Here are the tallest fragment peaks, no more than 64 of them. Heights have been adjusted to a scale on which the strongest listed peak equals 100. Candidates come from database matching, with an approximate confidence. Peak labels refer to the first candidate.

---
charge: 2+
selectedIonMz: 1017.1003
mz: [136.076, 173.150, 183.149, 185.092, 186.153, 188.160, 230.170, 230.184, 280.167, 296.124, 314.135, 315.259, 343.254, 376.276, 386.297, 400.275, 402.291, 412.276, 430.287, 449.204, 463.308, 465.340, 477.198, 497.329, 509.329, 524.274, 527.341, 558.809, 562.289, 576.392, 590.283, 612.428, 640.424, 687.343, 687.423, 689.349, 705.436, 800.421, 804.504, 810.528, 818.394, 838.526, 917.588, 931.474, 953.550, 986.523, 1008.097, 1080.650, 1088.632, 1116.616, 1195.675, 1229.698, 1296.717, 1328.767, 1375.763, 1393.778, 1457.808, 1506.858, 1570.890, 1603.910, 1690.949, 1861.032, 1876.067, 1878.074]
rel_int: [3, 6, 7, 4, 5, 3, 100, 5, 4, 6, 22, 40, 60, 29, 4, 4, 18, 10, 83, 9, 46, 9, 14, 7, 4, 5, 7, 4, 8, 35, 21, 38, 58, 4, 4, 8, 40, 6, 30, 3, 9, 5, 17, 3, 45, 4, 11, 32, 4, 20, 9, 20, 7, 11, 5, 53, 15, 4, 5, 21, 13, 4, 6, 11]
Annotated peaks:
* 376.276 = y1
* 463.308 = y2
* 576.392 = y3
* 705.436 = y4
* 804.504 = y5
* 917.588 = y6
* 1080.650 = y7
* 1195.675 = y8
* 1296.717 = y9
* 1393.778 = y10
* 1506.858 = y11
* 1603.910 = y12
* 1690.949 = y13
* 343.254 = b1
* 430.287 = b2
* 527.341 = b3
* 640.424 = b4
* 838.526 = b6
* 953.550 = b7
* 1116.616 = b8
* 1229.698 = b9
* 1328.767 = b10
* 1457.808 = b11
* 1570.890 = b12
* 687.423 = y4-H2O
* 1375.763 = y10-H2O
* 412.276 = b2-H2O
* 509.329 = b3-H2O
* 315.259 = a1
* 402.291 = a2
* 612.428 = a4
* 810.528 = a6
* 1008.097 = prec-H2O²⁺
* 185.092 = SP internal
* 296.124 = PTD-H2O internal
* 314.135 = PTD internal
* 477.198 = PTDY internal
* 524.274 = PLPTD internal
* 590.283 = PTDYL internal
* 689.349 = PTDYLV internal
* 136.076 = Imm-Y
* 230.170 = whole tag
Candidates: {"[TMT6plex]-LSPLPTDYLVEISK[TMT6plex]": "high, 99%"}
Formula: C89[13C]8H159N17[15N]2O27 | Theoretical neutral mass: 2032.1862 Da | Mass error: -0.1 ppm | Share of listed intensity explained: 89% | Bonds covered: 13 of 13 | Order not shown by the fragments: none

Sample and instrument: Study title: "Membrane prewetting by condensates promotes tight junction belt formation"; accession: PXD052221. The analysed material came from Canis lupus familiaris. Sample conditions: strain: MDCK-II. Protease used: trypsin. The spectra were recorded on Orbitrap Fusion Lumos.